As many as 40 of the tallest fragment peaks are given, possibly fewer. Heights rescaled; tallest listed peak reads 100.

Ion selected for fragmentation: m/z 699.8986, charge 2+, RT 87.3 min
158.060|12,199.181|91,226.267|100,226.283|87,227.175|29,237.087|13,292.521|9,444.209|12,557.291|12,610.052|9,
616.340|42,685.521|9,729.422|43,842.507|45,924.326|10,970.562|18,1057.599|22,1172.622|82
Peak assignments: {"a2": 199.18, "b2": 227.18, "internal IDSQ": 444.21, "b5": 557.29, "y5": 616.34, "y6": 729.42, "y7": 842.51, "y8": 970.56, "y9": 1057.60, "y10": 1172.62}
Possible peptides:
- IIDSQLLAQIER - 99%
Calculated monoisotopic mass: 1397.7878 Da | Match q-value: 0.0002 | Protein's organism: Chlamydomonas reinhardtii | Precursor neutral mass: 1397.783 Da | Stretches of unproven order: A8-R12

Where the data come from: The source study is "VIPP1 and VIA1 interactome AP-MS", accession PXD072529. Species listed for the study: Synechocystis sp. PCC 6803 and Chlamydomonas reinhardtii. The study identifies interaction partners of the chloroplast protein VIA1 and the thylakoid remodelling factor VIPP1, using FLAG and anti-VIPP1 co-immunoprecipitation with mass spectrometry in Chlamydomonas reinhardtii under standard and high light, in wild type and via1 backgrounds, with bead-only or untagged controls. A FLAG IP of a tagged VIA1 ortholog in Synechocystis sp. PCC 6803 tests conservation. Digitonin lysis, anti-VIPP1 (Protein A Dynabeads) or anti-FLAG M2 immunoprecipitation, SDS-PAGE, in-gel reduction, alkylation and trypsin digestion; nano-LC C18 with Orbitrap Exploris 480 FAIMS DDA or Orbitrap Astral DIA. Sample details: extract: co-immunoprecipitation eluate, in-gel trypsin digest. The protein sample was treated with trypsin for digestion. The fragments were produced by HCD.